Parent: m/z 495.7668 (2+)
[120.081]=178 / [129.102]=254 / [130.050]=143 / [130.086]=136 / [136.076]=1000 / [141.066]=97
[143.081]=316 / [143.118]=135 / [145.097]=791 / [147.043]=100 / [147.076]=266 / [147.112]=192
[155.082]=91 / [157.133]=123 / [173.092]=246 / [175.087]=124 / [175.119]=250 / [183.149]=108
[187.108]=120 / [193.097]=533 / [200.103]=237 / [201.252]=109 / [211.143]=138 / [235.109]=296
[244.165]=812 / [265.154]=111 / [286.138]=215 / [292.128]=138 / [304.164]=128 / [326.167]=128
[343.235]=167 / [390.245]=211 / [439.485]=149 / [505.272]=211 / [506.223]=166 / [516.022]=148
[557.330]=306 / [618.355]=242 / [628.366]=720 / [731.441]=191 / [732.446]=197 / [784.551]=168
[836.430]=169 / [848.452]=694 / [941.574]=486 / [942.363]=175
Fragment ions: y1 +K 147.112, y2 +P 244.165, y3 +V 343.235, y5 +VD 557.330, y6 +A 628.366, y8 +GY 848.452, b2 +AA 143.081, b3 +G 200.103, y1-H2O 129.102, y1-NH3 130.086, int(AVD) 286.138, int(AGY) 292.128, imm Y 136.076
Candidate sequences:
1. AAGYAVDVPK | 99%
Theoretical neutral mass: 989.5182 Da
Explained intensity: 44%
Backbone bonds with an ion: 7 of 9
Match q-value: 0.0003
Organism: Candidatus Thiodictyon
Precursor neutral mass: 989.519 Da

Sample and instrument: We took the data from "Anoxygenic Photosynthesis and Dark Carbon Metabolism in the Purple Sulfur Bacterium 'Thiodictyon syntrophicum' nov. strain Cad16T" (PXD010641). Derived from Candidatus Thiodictyon syntrophicum str. Cad16. Sample conditions: strain: Cad16T; genome: GCA_002813775.1; material: cells from in situ dialysis bag culture; medium: autotrophic Pfennig's medium II; setting: Lake Cadagno chemocline, in situ. Digestion protease: trypsin. Fragmentation: HCD; instrument: Q Exactive.